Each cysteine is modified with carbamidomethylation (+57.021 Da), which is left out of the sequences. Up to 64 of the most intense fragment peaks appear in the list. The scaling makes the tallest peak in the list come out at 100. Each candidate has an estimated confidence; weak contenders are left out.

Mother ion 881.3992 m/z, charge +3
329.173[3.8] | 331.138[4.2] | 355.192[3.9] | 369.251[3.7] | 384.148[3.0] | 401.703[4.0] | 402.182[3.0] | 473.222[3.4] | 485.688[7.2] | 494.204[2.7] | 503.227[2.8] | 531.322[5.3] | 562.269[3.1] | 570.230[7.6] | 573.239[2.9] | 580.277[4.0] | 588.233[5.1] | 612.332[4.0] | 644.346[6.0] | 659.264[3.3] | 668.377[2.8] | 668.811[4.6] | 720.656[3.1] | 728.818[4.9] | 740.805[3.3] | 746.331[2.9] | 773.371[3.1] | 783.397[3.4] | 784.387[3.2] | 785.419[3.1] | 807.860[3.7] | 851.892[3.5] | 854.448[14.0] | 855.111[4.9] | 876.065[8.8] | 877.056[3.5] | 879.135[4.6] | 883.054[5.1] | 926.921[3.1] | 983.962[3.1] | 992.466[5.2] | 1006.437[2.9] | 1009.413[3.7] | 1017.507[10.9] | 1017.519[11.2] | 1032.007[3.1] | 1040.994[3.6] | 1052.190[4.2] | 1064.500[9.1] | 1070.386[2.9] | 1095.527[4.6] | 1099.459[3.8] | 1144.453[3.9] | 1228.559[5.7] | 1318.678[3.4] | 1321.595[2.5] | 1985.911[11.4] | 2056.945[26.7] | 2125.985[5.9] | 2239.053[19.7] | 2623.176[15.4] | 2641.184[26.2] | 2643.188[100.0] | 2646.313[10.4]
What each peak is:
| m/z | ion |
|---|---|
| 531.322 | y(5) |
| 570.230 | b(6)-H2O |
| 588.233 | b(6) |
| 668.377 | y(6) |
| 783.397 | y(7) |
| 854.448 | y(8) |
| 926.921 | y(15)-H2O^2 |
| 983.962 | y(16)-NH3^2 |
| 992.466 | y(16)^2 |
| 1017.507 | y(9) |
| 1228.559 | y(21)^2 |
| 1321.595 | p^2 |
| 2125.985 | y(18) |
Proposed peptides:
* EGGLCAALKEECCFYADHTGVVR - strong, 90%
Cleavages seen: 9 of 22; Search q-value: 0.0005; Precursor neutral mass: 2641.176 Da; Residues the ladder does not order: E1-G2, G3-C5, L8-F14, T19-R23

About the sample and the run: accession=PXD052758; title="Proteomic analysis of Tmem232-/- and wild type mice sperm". The biological source of the sample is Mus musculus. Recorded for this sample: material: sperm from caudal epididymis; time: 8 weeks old; multiplexed genotypes: Tmem232 knockout and wild type. The enzyme used for digestion was trypsin. The mass spectrometer used for acquisition was timsTOF Pro. These are deconvoluted peaks, so an ion of higher charge, the precursor included, can appear at its 1+ m/z.